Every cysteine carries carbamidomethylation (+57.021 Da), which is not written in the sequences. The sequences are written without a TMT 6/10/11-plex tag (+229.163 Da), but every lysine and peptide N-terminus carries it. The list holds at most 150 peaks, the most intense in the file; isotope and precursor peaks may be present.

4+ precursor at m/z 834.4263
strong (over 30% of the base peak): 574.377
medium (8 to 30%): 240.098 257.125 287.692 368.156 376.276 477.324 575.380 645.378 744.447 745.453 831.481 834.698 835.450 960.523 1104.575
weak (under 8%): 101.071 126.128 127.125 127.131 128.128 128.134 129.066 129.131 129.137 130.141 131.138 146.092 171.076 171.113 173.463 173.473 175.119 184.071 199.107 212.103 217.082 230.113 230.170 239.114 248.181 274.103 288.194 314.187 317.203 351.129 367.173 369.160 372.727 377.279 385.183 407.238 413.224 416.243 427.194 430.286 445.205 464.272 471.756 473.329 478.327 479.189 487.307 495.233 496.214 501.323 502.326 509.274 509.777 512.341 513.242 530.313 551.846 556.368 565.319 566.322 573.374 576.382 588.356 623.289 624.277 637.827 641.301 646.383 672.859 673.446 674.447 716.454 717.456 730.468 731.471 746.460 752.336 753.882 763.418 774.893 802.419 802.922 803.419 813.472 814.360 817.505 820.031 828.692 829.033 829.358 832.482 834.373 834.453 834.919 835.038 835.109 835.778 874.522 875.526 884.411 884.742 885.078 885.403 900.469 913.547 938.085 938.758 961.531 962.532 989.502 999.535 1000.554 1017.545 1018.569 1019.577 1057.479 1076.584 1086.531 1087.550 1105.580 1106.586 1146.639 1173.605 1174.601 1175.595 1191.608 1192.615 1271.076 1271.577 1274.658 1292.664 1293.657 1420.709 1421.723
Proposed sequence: SIASGVSEGSSTQQQQQQQQGSGSGVPTK (firm, 99%)
PTMs: only the fixed ones | Elemental formula: C130[13C]8H230N40[15N]2O53 | Error: -1.2 ppm | Cleavages seen: 22 of 28
Peaks accounted for: 574.377 y3; 575.380 y3 isotope; 744.447 b6; 645.378 b5; 287.692 y3 2+; 376.276 y1; 477.324 y2; 831.481 b7; 960.523 b8; 745.453 b6 isotope; 257.125 int QQ; 1104.575 b10; 1018.569 y9; 230.170 whole tag; 730.468 y5; 1017.545 b9; 501.323 b3; 961.531 b8 isotope; 588.356 b4; 874.522 y7; 385.183 int QQQ; 131.138 reporter; 130.141 reporter; 129.137 reporter; 128.134 reporter; 716.454 a6; 576.382 y3 2nd isotope; 1105.580 b10 isotope; 128.128 reporter; 430.286 b2; 832.482 b7 isotope; 646.383 b5 isotope; 127.131 reporter; 129.131 reporter; 126.128 reporter; 1191.608 b11; 127.125 reporter; 1019.577 y9 isotope; 1420.709 b13; 673.446 y4; 1421.723 b13 isotope; 513.242 int QQQQ; 1292.664 b12; 817.505 y6; 274.103 int SEG; 478.327 y2 isotope; 1173.605 b11-H2O; 1174.601 b11-H2O isotope; 813.472 b7-H2O; 288.194 y3 2+ isotope; 746.460 b6 2nd isotope; 962.532 b8 2nd isotope; 217.082 int SE; 230.113 int TQ; 1293.657 b12 isotope; 377.279 y1 isotope; 1192.615 b11 isotope; 101.071 Imm-Q; 502.326 b3 isotope; 317.203 b1; 1146.639 y10; 1076.584 a10; 212.103 int TQ-H2O; 199.107 int PT; 731.471 y5 isotope; 875.526 y7 isotope; 1175.595 b11-H2O 2nd isotope; 556.368 y3-H2O; 445.205 int STQQ; 999.535 b9-H2O; 171.113 int PT-CO; 473.329 a3; 1106.586 b10 2nd isotope; 717.456 a6 isotope; 674.447 y4 isotope

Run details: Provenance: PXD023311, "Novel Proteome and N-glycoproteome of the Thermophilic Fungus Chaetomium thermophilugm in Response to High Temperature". Taxon: Thermochaetoides thermophila. Proteins were subjected to digestion with trypsin. Spectra were acquired by HCD fragmentation; the instrument was Q Exactive Plus.